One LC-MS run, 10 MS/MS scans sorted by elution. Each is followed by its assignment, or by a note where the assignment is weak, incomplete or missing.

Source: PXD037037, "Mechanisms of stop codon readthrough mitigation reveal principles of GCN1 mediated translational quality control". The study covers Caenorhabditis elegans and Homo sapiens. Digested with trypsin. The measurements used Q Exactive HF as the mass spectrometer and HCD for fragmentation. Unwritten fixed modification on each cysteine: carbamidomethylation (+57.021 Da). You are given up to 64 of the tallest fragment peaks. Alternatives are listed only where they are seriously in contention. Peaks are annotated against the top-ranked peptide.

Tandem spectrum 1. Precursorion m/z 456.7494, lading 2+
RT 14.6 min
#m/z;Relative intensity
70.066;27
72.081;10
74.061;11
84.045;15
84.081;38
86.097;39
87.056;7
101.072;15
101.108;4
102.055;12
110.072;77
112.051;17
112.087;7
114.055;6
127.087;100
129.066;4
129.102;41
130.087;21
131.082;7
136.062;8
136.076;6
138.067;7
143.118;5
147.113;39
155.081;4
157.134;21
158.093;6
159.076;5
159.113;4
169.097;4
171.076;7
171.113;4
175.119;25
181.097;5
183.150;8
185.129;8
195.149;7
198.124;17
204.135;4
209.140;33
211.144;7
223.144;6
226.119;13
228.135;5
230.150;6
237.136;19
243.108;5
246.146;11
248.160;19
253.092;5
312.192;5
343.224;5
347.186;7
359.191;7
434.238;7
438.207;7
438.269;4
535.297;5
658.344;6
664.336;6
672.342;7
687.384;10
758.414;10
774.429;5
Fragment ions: 147.113 [y1 +K]; 248.160 [y2 +T]; 774.429 [y7]; 237.136 [b2 +HV]; 535.297 [b5 +QGL]; 664.336 [b6 +E]; 129.102 [y1-H2O]; 130.087 [y1-NH3]; 230.150 [y2-H2O]; 359.191 [y3-H2O]; 658.344 [y6-NH3]; 347.186 [b3-H2O]; 209.140 [a2]; 72.081 [immonium V]; 74.061 [immonium T]; 84.045 [immonium E-H2O]; 84.081 [immonium K-NH3]; 86.097 [immonium L/I]; 101.072 [immonium Q]; 101.108 [immonium K]; 102.055 [immonium E]; 110.072 [immonium H]
Rank 1: HVQGLETK picked at isotope +1
How sure: good
Cleavages seen: 5 of 7
Taxon: Caenorhabditis elegans
Order not fixed by the main ion series: Q3-L5

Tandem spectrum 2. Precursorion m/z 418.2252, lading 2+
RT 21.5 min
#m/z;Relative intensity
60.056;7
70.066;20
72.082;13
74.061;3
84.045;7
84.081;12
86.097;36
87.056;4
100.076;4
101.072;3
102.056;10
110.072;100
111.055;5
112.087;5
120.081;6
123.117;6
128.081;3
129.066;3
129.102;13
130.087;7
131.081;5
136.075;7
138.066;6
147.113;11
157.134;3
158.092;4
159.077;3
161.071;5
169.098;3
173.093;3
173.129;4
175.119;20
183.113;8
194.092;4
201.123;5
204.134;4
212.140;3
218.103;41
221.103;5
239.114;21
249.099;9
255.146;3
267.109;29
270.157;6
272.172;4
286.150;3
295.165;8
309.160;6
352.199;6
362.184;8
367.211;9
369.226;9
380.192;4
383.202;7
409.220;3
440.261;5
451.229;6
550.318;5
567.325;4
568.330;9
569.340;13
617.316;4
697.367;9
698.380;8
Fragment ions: 175.119 [y1 +R]; 272.172 [y2 +P]; 569.340 [y5 +LAP[Oxidation]]; 698.380 [y6 +E]; 267.109 [b2 +HE]; 380.192 [b3 +L]; 451.229 [b4 +A]; 158.092 [y1-NH3]; 255.146 [y2-NH3]; 367.211 [y3-H2O]; 249.099 [b2-H2O]; 362.184 [b3-H2O]; 239.114 [a2]; 352.199 [a3]; 409.220 [parent-H2O++]; 70.066 [immonium P]; 84.045 [immonium E-H2O]; 86.097 [immonium L/I]; 102.056 [immonium E]; 110.072 [immonium H]; 112.087 [immonium R-NH3]
Rank 1: HELAP[Oxidation]PR
How sure: fair

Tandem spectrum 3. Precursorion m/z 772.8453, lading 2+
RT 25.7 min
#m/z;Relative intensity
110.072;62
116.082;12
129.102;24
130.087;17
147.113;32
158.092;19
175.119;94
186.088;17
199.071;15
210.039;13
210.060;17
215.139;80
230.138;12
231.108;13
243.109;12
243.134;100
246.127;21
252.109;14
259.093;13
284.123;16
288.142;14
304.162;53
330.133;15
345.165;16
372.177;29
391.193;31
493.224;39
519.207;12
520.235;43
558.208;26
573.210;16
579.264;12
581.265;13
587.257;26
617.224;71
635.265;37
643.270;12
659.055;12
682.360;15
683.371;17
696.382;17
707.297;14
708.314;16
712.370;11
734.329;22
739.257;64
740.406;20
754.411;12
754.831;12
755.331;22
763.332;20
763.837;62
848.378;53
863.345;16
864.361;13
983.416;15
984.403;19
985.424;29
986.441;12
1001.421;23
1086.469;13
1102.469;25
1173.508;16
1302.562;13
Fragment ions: 175.119 [y1 +R]; 304.162 [y2 +E]; 391.193 [y3 +S]; 520.235 [y4 +E]; 635.265 [y5 +D]; 734.329 [y6 +V]; 848.378 [y7 +N]; 1001.421 [y8 +H[Oxidation]]; 1102.469 [y9 +T]; 1173.508 [y10 +A]; 587.257 [y10++]; 1302.562 [y11 +E]; 243.134 [b2 +LE]; 372.177 [b3 +E]; 158.092 [y1-NH3]; 983.416 [y8-H2O]; 984.403 [y8-NH3]; 643.270 [y11-NH3++]; 707.297 [y12-H2O++]; 215.139 [a2]; 763.837 [parent-H2O++]; 259.093 [internal EE]; 110.072 [immonium H]
Rank 1: LEEATH[Oxidation]NVDESER
How sure: fair

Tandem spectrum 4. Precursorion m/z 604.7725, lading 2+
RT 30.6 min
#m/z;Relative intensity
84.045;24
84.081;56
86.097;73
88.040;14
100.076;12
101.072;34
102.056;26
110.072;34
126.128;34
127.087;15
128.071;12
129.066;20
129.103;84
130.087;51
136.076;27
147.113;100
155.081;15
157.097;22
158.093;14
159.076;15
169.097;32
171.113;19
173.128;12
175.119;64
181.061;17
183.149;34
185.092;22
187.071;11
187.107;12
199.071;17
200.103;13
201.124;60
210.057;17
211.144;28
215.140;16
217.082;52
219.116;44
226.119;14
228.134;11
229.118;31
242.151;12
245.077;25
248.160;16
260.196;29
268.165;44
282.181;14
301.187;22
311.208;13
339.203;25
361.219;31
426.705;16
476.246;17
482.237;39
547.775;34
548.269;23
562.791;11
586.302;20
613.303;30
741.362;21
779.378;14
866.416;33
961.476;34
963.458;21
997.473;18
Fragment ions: 147.113 [y1 +K]; 260.196 [y2 +I]; 779.378 [y7]; 866.416 [y8 +S]; 963.458 [y9 +P]; 482.237 [y9++]; 245.077 [b2 +DE]; 129.103 [y1-H2O]; 130.087 [y1-NH3]; 88.040 [a1]; 217.082 [a2]; 84.045 [immonium E-H2O]; 84.081 [immonium K-NH3]; 86.097 [immonium L/I]; 102.056 [immonium E]
Rank 1: DEPSTDDSTIK picked at isotope +1
How sure: firm
Cleavages seen: 5 of 10
Taxon: Caenorhabditis elegans
Order not fixed by the main ion series: D1-E2, T5-T9

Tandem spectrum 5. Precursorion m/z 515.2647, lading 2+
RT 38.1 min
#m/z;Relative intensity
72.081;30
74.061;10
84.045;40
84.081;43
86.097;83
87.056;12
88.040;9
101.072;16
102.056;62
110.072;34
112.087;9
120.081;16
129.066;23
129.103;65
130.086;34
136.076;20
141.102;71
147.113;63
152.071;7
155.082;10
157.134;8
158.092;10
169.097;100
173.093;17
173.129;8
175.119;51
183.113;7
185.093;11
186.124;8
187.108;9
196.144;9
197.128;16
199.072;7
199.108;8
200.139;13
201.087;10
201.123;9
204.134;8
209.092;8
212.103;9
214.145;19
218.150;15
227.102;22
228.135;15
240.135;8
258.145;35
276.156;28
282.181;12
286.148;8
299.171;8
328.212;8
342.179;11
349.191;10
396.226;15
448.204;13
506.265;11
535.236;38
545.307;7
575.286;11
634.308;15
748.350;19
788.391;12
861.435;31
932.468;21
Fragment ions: 147.113 [y1 +K]; 276.156 [y2 +E]; 448.204 [y4 +GD]; 535.236 [y5 +S]; 634.308 [y6 +V]; 748.350 [y7 +N]; 861.435 [y8 +L]; 932.468 [y9 +A]; 169.097 [b2 +PA]; 282.181 [b3 +L]; 396.226 [b4 +N]; 129.103 [y1-H2O]; 130.086 [y1-NH3]; 258.145 [y2-H2O]; 141.102 [a2]; 506.265 [parent-H2O++]; 187.108 [internal VS]; 200.139 [internal LN-CO]; 228.135 [internal LN]; 299.171 [internal ALN]; 72.081 [immonium V]; 84.045 [immonium E-H2O]; 84.081 [immonium K-NH3]; 86.097 [immonium L/I]; 87.056 [immonium N]; 88.040 [immonium D]; 102.056 [immonium E]
Rank 1: PALNVSGDEK
How sure: firm
Error: +1.0 ppm
Cleavages seen: 8 of 9
Taxon: Caenorhabditis elegans
Order not fixed by the main ion series: G7-D8

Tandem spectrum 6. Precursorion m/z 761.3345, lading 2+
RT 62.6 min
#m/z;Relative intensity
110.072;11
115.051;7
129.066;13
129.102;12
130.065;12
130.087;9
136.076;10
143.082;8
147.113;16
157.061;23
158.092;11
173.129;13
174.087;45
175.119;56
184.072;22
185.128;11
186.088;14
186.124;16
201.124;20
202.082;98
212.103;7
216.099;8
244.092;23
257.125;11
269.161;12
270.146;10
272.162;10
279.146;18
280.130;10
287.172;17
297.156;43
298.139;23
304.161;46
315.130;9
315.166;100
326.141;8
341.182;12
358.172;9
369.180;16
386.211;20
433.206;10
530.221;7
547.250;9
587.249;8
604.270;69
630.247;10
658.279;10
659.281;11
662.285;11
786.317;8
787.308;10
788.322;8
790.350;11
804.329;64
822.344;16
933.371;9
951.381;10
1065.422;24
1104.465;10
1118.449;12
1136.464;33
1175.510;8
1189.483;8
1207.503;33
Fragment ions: 175.119 [y1 +R]; 304.161 [y2 +E]; 433.206 [y3 +E]; 547.250 [y4 +N]; 604.270 [y5 +G]; 822.344 [y6 +W[Dioxidation]]; 951.381 [y7 +E]; 1065.422 [y8 +N]; 1136.464 [y9 +A]; 1207.503 [y10 +A]; 202.082 [b2 +NS]; 315.166 [b3 +L]; 158.092 [y1-NH3]; 530.221 [y4-NH3]; 587.249 [y5-NH3]; 804.329 [y6-H2O]; 933.371 [y7-H2O]; 1118.449 [y9-H2O]; 1189.483 [y10-H2O]; 184.072 [b2-H2O]; 297.156 [b3-H2O]; 298.139 [b3-NH3]; 369.180 [b4-NH3]; 174.087 [a2]; 287.172 [a3]; 143.082 [internal AA]; 173.129 [internal SL-CO]; 185.128 [internal LA]; 186.088 [internal AN]; 201.124 [internal SL]; 216.099 [internal NE-CO]; 244.092 [internal NE]; 257.125 [internal AAN]; 272.162 [internal SLA]; 315.130 [internal ANE]
Rank 1: NSLAANEW[Dioxidation]GNEER
How sure: good
Error: +3.5 ppm
Cleavages seen: 11 of 12
Taxon: Caenorhabditis elegans
Order not fixed by the main ion series: N1-S2

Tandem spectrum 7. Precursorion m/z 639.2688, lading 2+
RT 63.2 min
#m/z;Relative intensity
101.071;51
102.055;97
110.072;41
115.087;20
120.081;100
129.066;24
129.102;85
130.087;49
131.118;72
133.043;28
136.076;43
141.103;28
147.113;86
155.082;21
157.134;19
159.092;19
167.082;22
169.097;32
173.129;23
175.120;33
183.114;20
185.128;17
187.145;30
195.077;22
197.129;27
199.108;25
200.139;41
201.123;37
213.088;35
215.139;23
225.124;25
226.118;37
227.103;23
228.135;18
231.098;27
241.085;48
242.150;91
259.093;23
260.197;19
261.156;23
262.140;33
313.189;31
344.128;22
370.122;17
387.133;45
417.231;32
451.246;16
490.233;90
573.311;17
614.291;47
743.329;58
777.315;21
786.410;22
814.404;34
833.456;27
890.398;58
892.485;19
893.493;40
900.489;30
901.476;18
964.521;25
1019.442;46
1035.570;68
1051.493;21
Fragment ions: 147.113 [y1 +K]; 262.140 [y2 +D]; 490.233 [y4 +PM]; 777.315 [y7 +DGD]; 890.398 [y8 +L]; 1019.442 [y9 +E]; 387.133 [b3 +CPE]; 129.102 [y1-H2O]; 130.087 [y1-NH3]; 133.043 [a1]; 102.055 [immonium E]
Rank 1: CPELDGDPMDK picked at isotope +1
How sure: firm
Cleavages seen: 6 of 10
Taxon: Caenorhabditis elegans
Order not fixed by the main ion series: C1-P2, D5-D7, P8-M9

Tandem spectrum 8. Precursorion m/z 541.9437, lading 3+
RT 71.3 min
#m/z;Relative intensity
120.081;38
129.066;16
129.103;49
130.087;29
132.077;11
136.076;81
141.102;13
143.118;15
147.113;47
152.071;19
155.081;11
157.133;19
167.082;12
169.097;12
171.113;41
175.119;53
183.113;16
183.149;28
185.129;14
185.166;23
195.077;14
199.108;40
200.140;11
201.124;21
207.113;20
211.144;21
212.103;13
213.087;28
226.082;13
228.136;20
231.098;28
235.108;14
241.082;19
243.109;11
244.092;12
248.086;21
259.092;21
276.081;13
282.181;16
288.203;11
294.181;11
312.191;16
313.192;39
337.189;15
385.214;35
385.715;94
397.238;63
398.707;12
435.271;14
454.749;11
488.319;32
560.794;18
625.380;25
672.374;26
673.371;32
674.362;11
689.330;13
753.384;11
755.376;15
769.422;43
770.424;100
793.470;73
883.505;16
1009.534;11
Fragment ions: 175.119 [y1 +R]; 288.203 [y2 +I]; 488.319 [y4 +SI]; 625.380 [y5 +H]; 313.192 [y5++]; 793.470 [y7 +PA]; 397.238 [y7++]; 454.749 [y8++ +D]; 1009.534 [y9 +T]; 259.092 [b2 +EE]; 560.794 [y10-NH3++]; 674.362 [y12-NH3++]; 241.082 [b2-H2O]; 231.098 [a2]
Rank 1: EELNQTDPAHSIIR picked at isotope +1
How sure: firm
Cleavages seen: 8 of 13
Taxon: Caenorhabditis elegans
Order not fixed by the main ion series: L3-Q5, P8-A9, S11-I12

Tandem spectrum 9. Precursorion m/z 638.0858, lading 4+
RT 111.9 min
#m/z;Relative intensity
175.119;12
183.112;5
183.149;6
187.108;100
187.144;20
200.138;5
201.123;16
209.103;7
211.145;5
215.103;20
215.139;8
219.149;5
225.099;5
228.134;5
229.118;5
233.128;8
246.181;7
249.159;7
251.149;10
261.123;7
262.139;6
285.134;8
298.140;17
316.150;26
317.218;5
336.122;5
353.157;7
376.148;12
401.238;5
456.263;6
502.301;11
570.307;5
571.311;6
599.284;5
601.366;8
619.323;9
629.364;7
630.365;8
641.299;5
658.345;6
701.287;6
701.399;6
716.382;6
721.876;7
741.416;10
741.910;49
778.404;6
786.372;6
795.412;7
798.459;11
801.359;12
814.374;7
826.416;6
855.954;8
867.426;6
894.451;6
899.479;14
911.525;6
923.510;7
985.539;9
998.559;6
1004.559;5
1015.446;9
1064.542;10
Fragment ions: 246.181 [y2 +VK]; 317.218 [y3 +A]; 502.301 [y5 +GQ]; 601.366 [y6 +V]; 1064.542 [y10]; 721.876 [y13++ +LHQ]; 778.404 [y14++ +I]; 215.103 [b2 +DV]; 316.150 [b3 +T]; 298.140 [b3-H2O]; 826.416 [b15-NH3++]; 187.108 [a2]
Rank 1: DVTIFHAHAILHQANYDVGQAVK picked at isotope +2
How sure: good
Cleavages seen: 9 of 22
Taxon: Caenorhabditis elegans
Order not fixed by the main ion series: D1-V2, I4-A9, L11-Q13, A14-D17, G19-Q20, V22-K23

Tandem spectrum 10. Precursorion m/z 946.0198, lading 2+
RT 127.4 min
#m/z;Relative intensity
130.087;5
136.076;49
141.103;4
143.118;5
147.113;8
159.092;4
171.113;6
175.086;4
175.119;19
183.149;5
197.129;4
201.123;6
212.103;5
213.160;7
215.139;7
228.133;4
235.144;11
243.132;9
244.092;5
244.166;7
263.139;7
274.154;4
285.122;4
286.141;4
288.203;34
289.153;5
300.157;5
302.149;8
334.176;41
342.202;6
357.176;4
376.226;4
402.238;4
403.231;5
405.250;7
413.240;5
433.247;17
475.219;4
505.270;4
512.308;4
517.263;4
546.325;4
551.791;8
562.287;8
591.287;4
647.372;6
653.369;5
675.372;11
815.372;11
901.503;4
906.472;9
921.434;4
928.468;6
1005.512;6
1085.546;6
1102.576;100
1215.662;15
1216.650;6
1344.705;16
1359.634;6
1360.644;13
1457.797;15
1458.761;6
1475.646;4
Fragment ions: 175.119 [y1 +R]; 288.203 [y2 +L]; 403.231 [y3 +D]; 653.369 [y5 +HL]; 1102.576 [y10]; 551.791 [y10++]; 1215.662 [y11 +I]; 1344.705 [y12 +E]; 1457.797 [y13 +L]; 171.113 [b2 +GI]; 334.176 [b3 +Y]; 433.247 [b4 +V]; 546.325 [b5 +L]; 675.372 [b6 +E]; 1085.546 [y10-NH3]; 143.118 [a2]; 405.250 [a4]; 647.372 [a6]; 213.160 [internal VL]; 215.139 [internal LE-CO]; 235.144 [internal YV-CO]; 243.132 [internal LE]; 263.139 [internal YV]; 342.202 [internal VLE]; 376.226 [internal IYV]; 136.076 [immonium Y]
Rank 1: GIYVLEIPGSAHHLDLR picked at isotope +1
How sure: firm
Cleavages seen: 10 of 16
Taxon: Caenorhabditis elegans
Order not fixed by the main ion series: G1-I2, P8-H12, H13-L14